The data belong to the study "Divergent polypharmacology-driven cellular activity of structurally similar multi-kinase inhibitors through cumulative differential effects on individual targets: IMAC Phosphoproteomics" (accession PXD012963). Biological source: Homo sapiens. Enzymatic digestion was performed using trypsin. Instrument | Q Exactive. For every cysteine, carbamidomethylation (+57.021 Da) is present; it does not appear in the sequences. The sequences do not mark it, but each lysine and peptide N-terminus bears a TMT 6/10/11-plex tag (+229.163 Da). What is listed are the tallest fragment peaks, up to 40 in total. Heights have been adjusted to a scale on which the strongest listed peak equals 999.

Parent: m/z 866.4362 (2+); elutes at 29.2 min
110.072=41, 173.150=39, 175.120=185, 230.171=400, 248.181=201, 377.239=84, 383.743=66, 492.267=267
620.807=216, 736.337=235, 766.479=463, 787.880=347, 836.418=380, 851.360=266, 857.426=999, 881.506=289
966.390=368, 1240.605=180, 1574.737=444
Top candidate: FDEDDDKSFR 0.99
Monoisotopic mass: 1730.8517 Da
Error: +3.5 ppm
Intensity explained: 72%
Backbone bonds with an ion: 6 of 9
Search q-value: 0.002
Neutral mass: 1730.858 Da
Residues whose order the peaks leave open: E3-D4, K7-F9
What each peak is:
y1: 175.120
cleaved tag: 230.171
b1: 377.239
b2: 492.267
y8^2: 620.807
b4: 736.337
y4: 766.479
b5: 851.360
prec-18^2: 857.426
y5: 881.506
b6: 966.390
y8: 1240.605